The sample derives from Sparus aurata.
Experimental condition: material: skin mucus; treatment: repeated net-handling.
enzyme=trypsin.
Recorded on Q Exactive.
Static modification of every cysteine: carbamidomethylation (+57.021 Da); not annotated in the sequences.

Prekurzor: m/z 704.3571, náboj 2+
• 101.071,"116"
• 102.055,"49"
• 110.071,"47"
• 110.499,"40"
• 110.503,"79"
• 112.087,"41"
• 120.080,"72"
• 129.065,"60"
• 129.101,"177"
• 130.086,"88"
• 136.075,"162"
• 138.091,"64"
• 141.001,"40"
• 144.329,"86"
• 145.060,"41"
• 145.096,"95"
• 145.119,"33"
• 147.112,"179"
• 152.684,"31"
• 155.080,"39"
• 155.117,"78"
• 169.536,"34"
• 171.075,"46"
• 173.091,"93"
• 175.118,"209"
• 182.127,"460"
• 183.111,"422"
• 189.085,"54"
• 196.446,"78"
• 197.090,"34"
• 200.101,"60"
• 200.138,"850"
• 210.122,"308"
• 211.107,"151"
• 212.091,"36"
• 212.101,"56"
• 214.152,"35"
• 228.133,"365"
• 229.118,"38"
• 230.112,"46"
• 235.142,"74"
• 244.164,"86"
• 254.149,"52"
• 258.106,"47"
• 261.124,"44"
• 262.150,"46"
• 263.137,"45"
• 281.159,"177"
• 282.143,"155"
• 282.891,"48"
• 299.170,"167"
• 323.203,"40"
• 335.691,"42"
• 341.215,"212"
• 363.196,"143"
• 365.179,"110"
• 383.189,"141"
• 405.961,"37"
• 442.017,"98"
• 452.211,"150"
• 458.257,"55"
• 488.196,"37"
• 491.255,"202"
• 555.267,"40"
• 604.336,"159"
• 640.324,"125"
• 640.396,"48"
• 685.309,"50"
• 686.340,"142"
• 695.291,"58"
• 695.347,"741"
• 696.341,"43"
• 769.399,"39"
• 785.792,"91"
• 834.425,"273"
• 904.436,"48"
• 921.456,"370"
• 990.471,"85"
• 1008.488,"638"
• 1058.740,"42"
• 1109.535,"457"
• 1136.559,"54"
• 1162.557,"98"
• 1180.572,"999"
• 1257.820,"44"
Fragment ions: 101.071: a1, 102.055: Imm-E, 112.087: Imm-R-NH3, 145.096: int(AT-CO), 155.080: int(AT-H2O), 171.075: int(TS-H2O), 173.091: int(AT), 175.118: y1, 189.085: int(TS), 200.138: a2, 210.122: b2-H2O, 211.107: b2-NH3, 212.101: int(QT-H2O), 228.133: b2, 230.112: int(QT), 262.150: y2, 281.159: b3-H2O, 282.143: b3-NH3, 299.170: b3, 363.196: y3, 383.189: b4-NH3, 491.255: y4, 555.267: y10²⁺, 604.336: y5, 640.324: y12²⁺, 685.309: b7-H2O, 695.347: parent-H2O²⁺, 834.425: y7, 904.436: y8-NH3, 921.456: y8, 990.471: y9-H2O, 1008.488: y9, 1109.535: y10, 1162.557: y11-H2O, 1180.572: y11
ID: QVATSSETLQTSR (almost certain, 99%)
Modified residues: none; Precursor error: -0.3 ppm; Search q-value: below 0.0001; Protein match: Keratin 97 (LOC115578798, A0A671TRP5); Residues: 269-281; Precursor neutral mass: 1406.700 Da